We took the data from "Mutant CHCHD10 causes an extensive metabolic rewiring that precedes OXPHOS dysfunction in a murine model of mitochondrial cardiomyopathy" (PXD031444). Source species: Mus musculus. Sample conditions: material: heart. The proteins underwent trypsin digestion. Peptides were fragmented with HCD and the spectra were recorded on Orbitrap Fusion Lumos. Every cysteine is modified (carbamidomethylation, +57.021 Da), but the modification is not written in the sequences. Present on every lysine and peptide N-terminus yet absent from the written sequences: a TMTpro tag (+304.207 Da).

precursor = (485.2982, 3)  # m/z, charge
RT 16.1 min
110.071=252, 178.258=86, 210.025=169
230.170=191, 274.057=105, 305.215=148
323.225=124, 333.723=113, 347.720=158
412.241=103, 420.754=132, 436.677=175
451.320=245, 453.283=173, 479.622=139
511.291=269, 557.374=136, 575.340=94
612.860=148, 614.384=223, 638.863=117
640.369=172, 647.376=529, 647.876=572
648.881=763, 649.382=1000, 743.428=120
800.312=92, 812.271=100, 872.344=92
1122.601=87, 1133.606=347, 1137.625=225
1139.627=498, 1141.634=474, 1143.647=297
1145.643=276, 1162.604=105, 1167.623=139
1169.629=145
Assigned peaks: 451.320 = y1, 412.241 = y4 2+, 557.374 = b2-NH3, 614.384 = b3-NH3, 479.622 = parent-NH3 3+, 305.215 = intact tag
Call: RLGADWK (about even, 60%)
Measured neutral mass: 1452.873 Da